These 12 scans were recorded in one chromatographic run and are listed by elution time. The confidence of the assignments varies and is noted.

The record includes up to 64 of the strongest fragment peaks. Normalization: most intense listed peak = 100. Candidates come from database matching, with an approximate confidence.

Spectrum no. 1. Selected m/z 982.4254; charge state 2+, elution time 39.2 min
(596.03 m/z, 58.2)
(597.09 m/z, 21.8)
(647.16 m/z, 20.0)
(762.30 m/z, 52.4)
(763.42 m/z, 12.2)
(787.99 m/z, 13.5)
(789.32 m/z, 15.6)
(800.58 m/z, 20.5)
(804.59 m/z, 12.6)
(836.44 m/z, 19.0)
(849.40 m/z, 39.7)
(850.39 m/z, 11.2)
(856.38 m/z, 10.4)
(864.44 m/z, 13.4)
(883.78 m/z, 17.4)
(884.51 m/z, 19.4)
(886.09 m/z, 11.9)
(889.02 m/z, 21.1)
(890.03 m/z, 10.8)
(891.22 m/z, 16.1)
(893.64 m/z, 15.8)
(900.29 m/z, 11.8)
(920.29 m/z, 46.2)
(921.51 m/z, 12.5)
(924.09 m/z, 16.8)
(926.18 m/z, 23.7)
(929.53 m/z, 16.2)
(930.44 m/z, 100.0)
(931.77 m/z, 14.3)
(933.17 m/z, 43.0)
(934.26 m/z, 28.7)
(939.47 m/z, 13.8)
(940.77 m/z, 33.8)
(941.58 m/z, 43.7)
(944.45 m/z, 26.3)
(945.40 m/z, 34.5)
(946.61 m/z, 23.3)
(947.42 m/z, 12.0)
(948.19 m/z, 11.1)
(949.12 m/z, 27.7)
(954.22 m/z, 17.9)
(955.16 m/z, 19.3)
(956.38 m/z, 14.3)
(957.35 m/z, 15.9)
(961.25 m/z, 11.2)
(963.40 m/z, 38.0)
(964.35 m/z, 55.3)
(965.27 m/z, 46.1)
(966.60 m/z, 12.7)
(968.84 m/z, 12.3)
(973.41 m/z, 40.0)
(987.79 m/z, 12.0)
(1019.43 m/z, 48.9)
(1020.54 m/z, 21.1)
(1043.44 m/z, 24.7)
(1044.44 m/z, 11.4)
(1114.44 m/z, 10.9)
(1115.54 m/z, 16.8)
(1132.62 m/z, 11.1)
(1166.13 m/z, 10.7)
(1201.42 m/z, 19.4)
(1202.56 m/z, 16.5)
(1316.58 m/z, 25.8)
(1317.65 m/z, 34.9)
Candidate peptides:
1) DEEGTDPSIVASPDSSDNK via the M+1 peak [fairly high, 90%]
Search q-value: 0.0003
Peak labels: y7 = 762.30 | y10 = 1019.43 | y9 = 920.29 | y8 = 849.40 | b9 = 944.45 | y13 = 1316.58 | b10 = 1043.44 | y10 isotope = 1020.54 | b6 = 647.16 | b12 = 1201.42 | y11-NH3 = 1115.54 | y7 isotope = 763.42 | b10 isotope = 1044.44 | y8 isotope = 850.39 | y11 = 1132.62 | b11 = 1114.44

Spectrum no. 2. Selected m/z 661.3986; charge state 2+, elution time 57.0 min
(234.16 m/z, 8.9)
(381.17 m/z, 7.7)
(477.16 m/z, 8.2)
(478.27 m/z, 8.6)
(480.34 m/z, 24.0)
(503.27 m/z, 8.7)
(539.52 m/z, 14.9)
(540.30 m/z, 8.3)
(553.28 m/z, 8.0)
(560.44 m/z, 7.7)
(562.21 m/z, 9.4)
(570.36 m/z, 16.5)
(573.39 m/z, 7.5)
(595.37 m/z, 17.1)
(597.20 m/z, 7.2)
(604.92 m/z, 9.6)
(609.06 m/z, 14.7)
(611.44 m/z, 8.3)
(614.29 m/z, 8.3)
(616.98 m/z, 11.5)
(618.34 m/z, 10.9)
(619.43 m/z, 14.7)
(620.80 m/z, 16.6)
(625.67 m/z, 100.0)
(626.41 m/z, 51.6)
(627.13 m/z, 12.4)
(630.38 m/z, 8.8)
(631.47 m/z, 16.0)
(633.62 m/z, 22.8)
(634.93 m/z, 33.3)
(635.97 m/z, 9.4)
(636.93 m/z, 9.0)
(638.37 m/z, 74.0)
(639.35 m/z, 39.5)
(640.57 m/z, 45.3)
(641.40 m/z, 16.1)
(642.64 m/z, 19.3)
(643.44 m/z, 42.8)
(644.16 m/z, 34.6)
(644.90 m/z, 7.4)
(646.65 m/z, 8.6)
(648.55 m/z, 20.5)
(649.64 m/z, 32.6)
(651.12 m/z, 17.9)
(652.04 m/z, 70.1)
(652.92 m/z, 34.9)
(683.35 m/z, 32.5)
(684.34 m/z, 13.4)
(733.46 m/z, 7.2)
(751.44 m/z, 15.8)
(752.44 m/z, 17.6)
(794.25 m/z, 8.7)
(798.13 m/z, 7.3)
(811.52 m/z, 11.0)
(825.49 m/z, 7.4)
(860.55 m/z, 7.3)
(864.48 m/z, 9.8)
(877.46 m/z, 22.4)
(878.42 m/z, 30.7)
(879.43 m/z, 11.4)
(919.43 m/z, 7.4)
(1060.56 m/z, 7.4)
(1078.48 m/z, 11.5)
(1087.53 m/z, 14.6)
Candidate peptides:
1) GLASQILPPPISK via the M+1 peak [high, 99%]
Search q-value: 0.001
Peak labels: y6 = 638.37 | prec-H2O 2+ = 652.04 | y6 isotope = 639.35 | b7 = 683.35 | b9 = 877.46 | b6 = 570.36 | y7 = 751.44 | b11 = 1087.53 | b7 isotope = 684.34 | y8 = 864.48 | y2 = 234.16 | b6-NH3 = 553.28 | b9-NH3 = 860.55 | y7-H2O = 733.46

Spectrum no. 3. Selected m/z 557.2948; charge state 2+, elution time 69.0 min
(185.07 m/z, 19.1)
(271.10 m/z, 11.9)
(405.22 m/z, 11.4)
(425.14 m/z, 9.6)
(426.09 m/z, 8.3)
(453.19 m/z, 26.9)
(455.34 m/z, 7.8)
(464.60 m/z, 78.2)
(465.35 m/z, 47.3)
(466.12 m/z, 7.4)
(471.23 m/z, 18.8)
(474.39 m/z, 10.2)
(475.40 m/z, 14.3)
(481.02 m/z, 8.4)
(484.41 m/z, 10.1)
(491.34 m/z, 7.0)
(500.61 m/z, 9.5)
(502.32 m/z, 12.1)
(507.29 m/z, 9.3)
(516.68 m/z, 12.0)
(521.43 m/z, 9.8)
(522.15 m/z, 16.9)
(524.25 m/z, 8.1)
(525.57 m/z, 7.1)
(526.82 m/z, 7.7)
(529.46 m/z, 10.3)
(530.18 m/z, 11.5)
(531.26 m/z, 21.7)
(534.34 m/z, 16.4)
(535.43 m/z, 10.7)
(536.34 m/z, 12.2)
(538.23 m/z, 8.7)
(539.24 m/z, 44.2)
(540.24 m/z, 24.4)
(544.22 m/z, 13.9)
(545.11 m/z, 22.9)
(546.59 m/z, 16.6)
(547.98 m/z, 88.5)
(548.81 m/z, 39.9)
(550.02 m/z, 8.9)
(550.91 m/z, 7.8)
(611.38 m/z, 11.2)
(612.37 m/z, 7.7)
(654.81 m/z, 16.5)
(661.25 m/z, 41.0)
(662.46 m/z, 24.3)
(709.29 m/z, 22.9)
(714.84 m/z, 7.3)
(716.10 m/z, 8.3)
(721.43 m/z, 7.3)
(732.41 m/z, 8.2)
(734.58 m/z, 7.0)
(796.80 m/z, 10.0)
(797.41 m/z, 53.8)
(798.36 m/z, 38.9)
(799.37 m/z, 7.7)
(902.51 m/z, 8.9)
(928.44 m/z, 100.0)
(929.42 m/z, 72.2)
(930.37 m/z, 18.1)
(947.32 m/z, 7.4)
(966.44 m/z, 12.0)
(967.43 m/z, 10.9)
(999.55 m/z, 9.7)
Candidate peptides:
1) LAMGEFFGIK via the M+1 peak [high, 99%]
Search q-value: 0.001
Peak labels: y8 = 928.44 | prec-H2O 2+ = 547.98 | y8 2+ or y4 = 464.60 | y8 isotope = 929.42 | y7 = 797.41 | b2 = 185.07 | b5 = 502.32 | b9 = 966.44 | y5 = 611.38 | y9 = 999.55 | y9-H2O 2+ = 491.34

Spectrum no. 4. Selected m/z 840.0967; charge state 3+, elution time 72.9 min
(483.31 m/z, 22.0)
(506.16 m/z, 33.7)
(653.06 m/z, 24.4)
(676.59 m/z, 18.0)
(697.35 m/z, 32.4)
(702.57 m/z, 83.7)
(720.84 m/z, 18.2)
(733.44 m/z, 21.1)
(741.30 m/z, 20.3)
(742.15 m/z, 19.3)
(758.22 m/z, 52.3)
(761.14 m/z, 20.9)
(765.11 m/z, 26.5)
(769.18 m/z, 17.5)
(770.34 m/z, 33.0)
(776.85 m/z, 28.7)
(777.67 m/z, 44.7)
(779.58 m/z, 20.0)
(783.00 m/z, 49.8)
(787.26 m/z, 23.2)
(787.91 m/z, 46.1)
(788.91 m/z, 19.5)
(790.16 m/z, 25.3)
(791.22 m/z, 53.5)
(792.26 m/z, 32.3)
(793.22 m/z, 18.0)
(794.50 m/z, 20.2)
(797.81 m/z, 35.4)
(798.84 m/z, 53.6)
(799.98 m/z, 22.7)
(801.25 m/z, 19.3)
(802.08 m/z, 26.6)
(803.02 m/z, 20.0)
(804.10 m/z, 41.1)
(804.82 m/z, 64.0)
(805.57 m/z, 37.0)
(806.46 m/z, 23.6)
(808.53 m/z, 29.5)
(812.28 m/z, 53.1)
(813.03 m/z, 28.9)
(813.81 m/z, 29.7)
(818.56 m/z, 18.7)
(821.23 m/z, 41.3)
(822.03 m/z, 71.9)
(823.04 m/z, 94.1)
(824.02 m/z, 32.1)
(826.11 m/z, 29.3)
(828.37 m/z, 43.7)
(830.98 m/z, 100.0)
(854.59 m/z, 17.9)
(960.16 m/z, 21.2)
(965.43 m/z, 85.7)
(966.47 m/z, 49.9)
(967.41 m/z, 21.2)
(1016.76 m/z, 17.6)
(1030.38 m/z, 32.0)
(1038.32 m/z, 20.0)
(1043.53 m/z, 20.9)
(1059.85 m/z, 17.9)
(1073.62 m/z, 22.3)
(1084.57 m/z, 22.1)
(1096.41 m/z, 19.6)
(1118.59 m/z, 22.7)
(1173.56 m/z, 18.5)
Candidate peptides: not identified

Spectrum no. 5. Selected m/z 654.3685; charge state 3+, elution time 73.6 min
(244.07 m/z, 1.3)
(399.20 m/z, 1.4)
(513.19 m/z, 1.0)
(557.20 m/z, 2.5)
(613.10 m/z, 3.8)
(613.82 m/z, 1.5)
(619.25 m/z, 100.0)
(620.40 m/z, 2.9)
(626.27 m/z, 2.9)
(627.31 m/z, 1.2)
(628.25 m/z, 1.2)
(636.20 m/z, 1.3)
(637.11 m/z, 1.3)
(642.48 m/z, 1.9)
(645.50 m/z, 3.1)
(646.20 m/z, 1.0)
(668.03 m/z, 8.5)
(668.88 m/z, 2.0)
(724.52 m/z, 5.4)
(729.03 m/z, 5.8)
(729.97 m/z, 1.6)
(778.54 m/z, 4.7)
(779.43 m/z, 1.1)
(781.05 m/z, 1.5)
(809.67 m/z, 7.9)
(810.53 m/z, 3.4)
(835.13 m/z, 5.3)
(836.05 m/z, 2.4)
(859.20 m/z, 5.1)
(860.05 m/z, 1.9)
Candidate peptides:
1) DQVGLLPAPFHPVDTLIK via the M+1 peak [fairly high, 90%]
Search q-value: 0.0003
Peak labels: y11 2+ = 619.25 | y12 2+ = 668.03 | y15 2+ = 809.67 | y13 2+ = 724.52 | y16 2+ = 859.20 | b6 = 626.27 | b6 isotope = 627.31

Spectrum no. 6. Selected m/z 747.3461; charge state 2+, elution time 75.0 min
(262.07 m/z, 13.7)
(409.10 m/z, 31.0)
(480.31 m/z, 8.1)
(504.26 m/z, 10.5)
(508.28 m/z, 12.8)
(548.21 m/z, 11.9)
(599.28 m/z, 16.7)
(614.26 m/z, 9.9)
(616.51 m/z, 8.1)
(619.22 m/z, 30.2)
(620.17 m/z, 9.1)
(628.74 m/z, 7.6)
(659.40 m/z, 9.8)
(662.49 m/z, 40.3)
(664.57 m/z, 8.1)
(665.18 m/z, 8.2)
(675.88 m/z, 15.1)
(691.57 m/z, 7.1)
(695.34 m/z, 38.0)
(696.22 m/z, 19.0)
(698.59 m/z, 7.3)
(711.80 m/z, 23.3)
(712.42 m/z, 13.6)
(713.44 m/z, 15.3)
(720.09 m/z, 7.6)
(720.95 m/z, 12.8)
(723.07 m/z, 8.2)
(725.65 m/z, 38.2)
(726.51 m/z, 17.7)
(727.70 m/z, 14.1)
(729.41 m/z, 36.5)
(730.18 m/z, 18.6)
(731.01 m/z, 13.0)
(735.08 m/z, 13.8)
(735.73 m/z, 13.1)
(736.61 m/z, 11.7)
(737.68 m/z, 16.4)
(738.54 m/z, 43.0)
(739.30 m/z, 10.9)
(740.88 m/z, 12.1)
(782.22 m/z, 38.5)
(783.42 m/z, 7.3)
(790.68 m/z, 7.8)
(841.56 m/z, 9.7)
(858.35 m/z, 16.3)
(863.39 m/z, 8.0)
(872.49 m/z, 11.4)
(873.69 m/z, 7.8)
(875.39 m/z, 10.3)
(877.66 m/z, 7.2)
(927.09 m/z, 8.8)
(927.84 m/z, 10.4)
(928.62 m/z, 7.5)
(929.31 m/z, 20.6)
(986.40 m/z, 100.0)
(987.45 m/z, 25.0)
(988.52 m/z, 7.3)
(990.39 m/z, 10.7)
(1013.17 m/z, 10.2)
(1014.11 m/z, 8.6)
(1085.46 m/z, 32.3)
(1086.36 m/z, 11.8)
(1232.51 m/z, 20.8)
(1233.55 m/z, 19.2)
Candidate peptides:
1) FNFVGFYN[Deamidated]GWNK [high, 99%]
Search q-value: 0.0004
Peak labels: y8 = 986.40 | prec-H2O 2+ = 738.54 | y6 = 782.22 | y9 = 1085.46 | b3 = 409.10 | y5 = 619.22 | y8 isotope = 987.45 | y10 = 1232.51 | y7 = 929.31 | b7-NH3 = 858.35 | b2 = 262.07 | b6 = 712.42 | b4 = 508.28 | b5-NH3 = 548.21 | y9 isotope = 1086.36 | b8 = 990.39 | y4 = 504.26 | b7 = 875.39 | y5 isotope = 620.17

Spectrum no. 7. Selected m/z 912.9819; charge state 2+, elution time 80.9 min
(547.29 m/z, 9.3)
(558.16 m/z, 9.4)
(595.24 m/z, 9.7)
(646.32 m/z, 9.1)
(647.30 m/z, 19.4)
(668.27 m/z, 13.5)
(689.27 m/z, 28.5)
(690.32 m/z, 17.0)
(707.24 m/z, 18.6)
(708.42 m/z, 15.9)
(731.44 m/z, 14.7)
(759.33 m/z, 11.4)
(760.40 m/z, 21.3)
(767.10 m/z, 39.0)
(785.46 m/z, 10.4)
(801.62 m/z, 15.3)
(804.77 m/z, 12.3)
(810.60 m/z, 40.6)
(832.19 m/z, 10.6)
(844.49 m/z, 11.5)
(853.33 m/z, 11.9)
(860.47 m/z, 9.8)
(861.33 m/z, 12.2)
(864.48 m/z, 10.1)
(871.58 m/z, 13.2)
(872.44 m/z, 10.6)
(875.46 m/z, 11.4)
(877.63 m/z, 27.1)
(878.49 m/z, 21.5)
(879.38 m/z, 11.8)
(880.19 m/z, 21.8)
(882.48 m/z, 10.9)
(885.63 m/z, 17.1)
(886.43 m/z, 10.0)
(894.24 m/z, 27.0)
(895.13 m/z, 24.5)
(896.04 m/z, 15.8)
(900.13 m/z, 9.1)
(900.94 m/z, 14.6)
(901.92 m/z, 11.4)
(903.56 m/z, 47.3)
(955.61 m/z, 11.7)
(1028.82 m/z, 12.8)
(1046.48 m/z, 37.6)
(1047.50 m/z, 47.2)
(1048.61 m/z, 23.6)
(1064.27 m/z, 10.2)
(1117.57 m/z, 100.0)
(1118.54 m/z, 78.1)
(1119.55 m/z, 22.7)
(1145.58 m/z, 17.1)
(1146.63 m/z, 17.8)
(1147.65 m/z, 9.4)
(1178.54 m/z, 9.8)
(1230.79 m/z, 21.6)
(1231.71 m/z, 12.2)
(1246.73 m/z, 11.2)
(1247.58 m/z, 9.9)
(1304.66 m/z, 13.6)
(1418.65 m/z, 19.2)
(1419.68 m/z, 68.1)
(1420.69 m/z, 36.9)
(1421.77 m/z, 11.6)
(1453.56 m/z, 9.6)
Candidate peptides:
1) ELTSYIPFLLNQETR via the M+1 peak [medium, 70%]
2) something else [very low, 30%]
Peak labels: y9 = 1117.57 | y9 isotope = 1118.54 | b12 = 1419.68 | prec-H2O 2+ = 903.56 | b9-H2O = 1046.48 | b12 isotope = 1420.69 | b6-H2O = 689.27 | y10 = 1230.79 | y6 = 760.40 | y5 = 647.30 | b6 = 707.24 | y10 isotope = 1231.71

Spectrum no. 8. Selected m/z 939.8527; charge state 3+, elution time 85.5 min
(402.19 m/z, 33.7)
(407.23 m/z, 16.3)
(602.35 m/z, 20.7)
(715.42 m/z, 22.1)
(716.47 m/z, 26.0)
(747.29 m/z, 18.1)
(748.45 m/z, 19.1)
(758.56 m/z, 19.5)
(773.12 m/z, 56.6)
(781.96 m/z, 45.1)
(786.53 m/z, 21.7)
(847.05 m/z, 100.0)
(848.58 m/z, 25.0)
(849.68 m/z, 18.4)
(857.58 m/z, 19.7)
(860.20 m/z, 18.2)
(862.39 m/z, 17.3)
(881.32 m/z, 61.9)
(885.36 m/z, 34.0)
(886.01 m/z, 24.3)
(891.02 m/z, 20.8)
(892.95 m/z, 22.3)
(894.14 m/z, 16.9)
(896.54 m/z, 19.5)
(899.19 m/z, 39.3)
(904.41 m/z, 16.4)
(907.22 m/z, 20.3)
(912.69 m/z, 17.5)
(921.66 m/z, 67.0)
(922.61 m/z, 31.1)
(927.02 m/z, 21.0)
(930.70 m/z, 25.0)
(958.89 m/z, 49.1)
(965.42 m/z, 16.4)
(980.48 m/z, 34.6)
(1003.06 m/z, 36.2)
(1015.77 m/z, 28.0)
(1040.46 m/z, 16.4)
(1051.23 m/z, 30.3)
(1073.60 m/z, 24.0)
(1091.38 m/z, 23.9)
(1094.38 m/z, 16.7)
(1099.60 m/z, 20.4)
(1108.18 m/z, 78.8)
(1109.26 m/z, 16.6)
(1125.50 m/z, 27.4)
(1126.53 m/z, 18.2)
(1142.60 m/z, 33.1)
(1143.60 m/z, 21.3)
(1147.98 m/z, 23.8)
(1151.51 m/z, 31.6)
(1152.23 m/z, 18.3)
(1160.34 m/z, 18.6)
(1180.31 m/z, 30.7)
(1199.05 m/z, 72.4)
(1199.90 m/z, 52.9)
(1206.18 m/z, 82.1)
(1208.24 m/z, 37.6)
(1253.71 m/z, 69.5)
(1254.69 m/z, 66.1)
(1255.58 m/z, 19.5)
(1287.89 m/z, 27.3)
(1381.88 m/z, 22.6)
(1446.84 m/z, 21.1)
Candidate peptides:
1) LGIPTAMHNLGGVTSLPDLAAALSIPASK via the M+2 peak [fairly high, 85%]
2) something else [very low, 15%]
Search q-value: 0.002
Peak labels: y13 = 1253.71 | y13 isotope = 1254.69 | b16 2+ = 781.96 | b20 2+ = 980.48 | y4 = 402.19 | b24 2+ = 1151.51 | b22 2+ = 1051.23 | b21 2+ = 1015.77 | b15-H2O 2+ = 716.47 | y7 = 715.42 | y8 = 786.53 | y6 = 602.35 | y9 = 857.58

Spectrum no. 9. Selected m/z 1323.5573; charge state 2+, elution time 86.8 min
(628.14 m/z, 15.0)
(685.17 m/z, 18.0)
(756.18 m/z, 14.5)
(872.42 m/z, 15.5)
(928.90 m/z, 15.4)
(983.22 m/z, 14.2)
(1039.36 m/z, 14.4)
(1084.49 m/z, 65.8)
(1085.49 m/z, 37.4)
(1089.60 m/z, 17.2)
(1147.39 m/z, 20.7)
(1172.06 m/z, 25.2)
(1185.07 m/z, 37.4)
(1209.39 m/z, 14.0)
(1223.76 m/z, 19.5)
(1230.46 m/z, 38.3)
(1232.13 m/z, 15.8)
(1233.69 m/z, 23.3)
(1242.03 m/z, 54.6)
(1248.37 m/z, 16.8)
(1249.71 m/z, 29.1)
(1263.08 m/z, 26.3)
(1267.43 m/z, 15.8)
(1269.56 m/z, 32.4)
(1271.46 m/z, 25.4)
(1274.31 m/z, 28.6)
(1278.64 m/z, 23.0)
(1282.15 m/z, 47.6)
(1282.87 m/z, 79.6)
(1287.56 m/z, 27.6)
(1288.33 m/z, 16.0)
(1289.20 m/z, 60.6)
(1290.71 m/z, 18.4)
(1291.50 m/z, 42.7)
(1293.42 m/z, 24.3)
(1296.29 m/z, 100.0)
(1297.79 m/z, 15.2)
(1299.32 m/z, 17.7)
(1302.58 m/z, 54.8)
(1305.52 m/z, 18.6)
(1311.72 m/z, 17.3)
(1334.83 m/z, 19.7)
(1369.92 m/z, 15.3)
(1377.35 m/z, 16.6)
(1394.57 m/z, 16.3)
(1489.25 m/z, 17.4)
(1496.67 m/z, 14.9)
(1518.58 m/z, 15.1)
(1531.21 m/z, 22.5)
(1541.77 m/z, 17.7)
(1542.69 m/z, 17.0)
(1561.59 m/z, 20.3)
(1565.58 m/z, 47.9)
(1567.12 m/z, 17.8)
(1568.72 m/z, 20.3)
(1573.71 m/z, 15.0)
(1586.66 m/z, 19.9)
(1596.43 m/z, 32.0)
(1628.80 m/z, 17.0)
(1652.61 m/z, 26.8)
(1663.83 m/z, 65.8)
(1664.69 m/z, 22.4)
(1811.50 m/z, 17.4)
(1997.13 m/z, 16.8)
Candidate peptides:
1) DYDGWC[Carbamidomethyl]WPGSSSYPDMLNPEIR via the M+1 peak [low, 60%]
2) something else [low, 40%]
Peak labels: y9 = 1084.49 | y14 = 1565.58 | y9 isotope = 1085.49 | b11-H2O = 1293.42 | b13 = 1561.59 | y11 = 1334.83 | b11 = 1311.72 | y7 = 872.42 | y5 = 628.14 | b7 = 983.22

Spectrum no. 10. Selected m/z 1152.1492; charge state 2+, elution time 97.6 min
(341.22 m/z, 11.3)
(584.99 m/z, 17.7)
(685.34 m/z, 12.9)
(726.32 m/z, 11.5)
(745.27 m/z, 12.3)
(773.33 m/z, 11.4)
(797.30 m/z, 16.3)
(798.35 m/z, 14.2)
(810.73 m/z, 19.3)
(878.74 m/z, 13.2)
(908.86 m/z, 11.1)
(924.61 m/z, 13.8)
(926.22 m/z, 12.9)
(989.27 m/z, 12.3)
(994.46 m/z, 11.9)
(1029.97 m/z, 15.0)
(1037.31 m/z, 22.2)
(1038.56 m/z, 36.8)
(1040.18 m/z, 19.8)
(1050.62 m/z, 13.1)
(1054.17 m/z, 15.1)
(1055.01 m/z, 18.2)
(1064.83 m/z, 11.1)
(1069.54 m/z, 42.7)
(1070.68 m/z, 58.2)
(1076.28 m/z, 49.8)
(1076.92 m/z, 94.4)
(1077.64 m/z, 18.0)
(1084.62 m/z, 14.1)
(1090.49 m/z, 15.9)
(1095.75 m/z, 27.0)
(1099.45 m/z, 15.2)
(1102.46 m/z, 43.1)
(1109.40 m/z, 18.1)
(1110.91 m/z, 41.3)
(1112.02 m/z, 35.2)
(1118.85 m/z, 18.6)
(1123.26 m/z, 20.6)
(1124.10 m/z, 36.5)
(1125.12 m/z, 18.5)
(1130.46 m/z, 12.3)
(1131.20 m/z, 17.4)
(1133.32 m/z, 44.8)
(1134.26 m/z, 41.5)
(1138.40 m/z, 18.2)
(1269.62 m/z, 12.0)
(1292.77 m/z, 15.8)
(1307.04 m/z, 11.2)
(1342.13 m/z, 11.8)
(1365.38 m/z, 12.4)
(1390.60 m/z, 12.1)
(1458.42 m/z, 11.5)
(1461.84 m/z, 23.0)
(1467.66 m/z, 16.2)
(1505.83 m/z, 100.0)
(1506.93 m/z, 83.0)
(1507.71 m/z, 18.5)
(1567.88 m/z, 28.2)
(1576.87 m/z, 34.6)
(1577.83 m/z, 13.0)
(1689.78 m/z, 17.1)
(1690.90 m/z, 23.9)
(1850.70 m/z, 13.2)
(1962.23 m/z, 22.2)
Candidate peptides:
1) AVIDDVLAPLNLDEIGSILPPK via the M+1 peak [low, 40%]
2) something else [low, 60%]
Peak labels: y14 = 1505.83 | y14 isotope = 1506.93 | y15 = 1576.87 | b14-NH3 = 1461.84 | b19 = 1962.23 | y16 = 1689.78 | b8 = 797.30 | y10-H2O = 1050.62 | y15 isotope = 1577.83 | b7 = 726.32 | y3 = 341.22

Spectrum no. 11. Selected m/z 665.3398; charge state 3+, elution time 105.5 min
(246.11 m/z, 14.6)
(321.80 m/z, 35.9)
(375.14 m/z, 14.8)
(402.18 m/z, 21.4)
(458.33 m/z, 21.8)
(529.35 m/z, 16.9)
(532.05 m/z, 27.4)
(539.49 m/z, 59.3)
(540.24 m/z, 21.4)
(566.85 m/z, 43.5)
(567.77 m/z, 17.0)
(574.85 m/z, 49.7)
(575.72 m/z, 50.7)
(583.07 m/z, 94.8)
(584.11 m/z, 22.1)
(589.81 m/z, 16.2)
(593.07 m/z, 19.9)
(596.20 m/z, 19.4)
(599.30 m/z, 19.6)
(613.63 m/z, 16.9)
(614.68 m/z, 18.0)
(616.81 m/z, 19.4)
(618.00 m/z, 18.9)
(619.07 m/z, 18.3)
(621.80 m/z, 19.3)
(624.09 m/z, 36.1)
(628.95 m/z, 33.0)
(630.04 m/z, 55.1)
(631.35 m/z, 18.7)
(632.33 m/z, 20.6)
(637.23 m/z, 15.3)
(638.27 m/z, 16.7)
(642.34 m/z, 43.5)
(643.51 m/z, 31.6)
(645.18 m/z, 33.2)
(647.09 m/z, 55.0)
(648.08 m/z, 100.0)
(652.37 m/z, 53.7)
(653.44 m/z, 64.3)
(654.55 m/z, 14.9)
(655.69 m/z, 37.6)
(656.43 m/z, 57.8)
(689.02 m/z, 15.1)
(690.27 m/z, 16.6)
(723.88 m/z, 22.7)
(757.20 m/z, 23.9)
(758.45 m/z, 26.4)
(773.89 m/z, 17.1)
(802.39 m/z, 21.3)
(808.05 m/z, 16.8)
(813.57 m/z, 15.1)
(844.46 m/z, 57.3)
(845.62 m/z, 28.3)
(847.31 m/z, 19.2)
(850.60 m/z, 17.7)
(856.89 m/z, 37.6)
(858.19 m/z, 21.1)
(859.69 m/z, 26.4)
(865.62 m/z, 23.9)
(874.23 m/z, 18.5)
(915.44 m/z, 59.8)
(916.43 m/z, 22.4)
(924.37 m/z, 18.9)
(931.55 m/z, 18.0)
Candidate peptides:
1) DM[Oxidation]VDVLLQFASDPGLEVK via the M+2 peak [high, 99%]
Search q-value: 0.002
Peak labels: y9 = 915.44 | b9 2+ = 539.49 | y8 = 844.46 | y12 2+ = 652.37 | b10 2+ = 574.85 | y6 = 642.34 | y6 2+ = 321.80 | y8 isotope = 845.62 | y10 2+ = 532.05 | y14 2+ = 758.45 | y7 = 757.20 | y16 2+ = 865.62 | y9 isotope = 916.43 | y9 2+ = 458.33 | b7 = 802.39 | b16 2+ = 874.23 | y3 = 375.14 | y2 = 246.11

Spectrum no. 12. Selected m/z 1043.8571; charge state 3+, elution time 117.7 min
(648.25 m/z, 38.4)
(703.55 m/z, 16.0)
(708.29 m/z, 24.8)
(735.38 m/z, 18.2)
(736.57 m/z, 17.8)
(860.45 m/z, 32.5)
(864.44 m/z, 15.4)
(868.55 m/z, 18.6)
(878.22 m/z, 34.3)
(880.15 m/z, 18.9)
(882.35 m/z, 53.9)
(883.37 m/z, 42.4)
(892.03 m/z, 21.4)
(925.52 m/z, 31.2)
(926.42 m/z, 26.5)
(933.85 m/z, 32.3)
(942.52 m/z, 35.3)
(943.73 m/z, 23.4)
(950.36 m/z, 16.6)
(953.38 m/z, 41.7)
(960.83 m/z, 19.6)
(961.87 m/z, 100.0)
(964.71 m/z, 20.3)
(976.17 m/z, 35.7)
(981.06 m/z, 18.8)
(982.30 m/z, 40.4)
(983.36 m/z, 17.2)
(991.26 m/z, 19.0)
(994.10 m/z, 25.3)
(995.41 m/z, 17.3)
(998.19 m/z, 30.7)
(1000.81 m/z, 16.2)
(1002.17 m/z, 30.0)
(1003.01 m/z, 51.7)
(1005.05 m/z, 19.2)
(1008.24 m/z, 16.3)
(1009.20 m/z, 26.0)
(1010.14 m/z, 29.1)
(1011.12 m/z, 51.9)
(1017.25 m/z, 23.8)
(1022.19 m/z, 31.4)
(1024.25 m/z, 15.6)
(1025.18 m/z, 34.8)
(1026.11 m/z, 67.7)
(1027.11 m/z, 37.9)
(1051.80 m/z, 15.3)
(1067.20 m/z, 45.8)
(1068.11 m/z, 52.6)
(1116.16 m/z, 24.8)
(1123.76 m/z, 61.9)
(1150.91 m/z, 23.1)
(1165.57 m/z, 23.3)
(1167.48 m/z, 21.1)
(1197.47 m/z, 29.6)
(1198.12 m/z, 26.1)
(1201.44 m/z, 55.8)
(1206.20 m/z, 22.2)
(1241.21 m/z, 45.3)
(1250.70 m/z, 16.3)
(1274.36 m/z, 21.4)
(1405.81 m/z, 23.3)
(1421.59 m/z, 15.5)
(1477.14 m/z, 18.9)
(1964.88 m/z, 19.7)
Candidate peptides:
1) YLSLSPQDATEEATTELLGILFSC[Carbamidomethyl]AEIR via the M+2 peak [fairly high, 90%]
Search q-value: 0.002
Peak labels: y17 2+ = 961.87 | b21 2+ = 1123.76 | y7 = 882.35 | b20 2+ = 1067.20 | b18 2+ = 982.30 | y5 = 648.25 | b17 2+ = 925.52 | b22 2+ = 1197.47 | b13 = 1405.81 | y10 = 1165.57 | b27 2+ = 1477.14 | y6 = 735.38 | y8 = 995.41 | b13 2+ = 703.55 | y7-H2O = 864.44

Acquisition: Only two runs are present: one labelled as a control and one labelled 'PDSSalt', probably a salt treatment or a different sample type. Digest: trypsin. Which fragmentation method? CID. Expect fragment mass errors of up to 0.5 m/z.